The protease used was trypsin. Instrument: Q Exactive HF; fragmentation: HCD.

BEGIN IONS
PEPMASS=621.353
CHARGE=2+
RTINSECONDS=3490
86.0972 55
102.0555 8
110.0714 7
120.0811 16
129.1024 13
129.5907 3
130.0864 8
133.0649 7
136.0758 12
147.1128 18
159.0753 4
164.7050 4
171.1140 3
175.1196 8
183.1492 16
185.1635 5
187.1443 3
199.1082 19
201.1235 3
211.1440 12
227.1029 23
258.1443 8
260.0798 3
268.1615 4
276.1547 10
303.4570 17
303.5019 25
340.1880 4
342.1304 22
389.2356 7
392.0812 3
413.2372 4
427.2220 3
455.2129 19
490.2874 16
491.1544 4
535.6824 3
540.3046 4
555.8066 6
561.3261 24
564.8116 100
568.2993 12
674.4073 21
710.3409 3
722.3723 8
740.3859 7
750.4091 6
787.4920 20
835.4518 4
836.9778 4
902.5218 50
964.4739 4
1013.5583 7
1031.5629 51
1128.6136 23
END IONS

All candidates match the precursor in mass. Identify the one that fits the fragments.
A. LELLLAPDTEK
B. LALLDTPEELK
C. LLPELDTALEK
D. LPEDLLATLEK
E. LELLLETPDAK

D; LPEDLLATLEK.

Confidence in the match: 99%
Peak labels: 147.11 y_1, 276.15 y_2, 389.24 y_3, 490.29 y_4, 561.33 y_5, 674.41 y_6, 787.49 y_7, 902.52 y_8, 1031.56 y_9, 1128.61 y_10, 564.81 y_10^2, 211.14 b_2, 340.19 b_3, 455.21 b_4, 568.30 b_5, 129.10 y_1-18, 130.09 y_1-17, 258.14 y_2-18, 1013.56 y_9-18, 555.81 y_10-18^2, 835.45 b_8-18, 183.15 a_2, 427.22 a_4, 540.30 a_5, 199.11 int(PE-28), 227.10 int(PE), 342.13 int(PED), 413.24 int(DLLA), 86.10 immonium L/I, 102.06 immonium E